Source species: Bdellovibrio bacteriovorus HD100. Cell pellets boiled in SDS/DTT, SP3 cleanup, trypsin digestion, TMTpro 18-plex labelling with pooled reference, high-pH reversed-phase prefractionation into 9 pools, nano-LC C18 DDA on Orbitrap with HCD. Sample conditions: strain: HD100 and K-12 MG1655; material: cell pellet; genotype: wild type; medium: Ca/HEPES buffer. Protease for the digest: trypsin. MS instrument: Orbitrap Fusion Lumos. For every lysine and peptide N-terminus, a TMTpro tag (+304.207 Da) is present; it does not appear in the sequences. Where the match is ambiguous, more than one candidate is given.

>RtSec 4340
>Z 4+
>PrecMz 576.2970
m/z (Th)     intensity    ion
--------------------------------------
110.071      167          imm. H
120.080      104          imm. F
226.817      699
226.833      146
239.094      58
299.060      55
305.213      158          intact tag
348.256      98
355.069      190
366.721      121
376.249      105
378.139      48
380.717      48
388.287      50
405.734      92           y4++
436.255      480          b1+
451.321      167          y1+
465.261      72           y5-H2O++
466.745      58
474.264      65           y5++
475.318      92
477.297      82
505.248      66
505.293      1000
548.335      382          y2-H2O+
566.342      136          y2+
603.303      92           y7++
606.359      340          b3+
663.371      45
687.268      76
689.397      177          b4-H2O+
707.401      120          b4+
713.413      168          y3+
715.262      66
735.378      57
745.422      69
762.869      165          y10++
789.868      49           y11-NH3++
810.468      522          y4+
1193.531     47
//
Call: MLGTAGDFEEHPFDK - confident, 99%
Mods: only the fixed ones; Molecular formula: C91[13C]14H158N20[15N]4O31S; Monoisotopic mass: 2301.1597 Da; Matched intensity: 51%; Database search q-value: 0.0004; Protein match: Putative Flp pilus-assembly TadG-like N-terminal domain-containing protein (Bd0148, Q6MRD9); Position in protein: 92-106; Observed mass: 2301.159 Da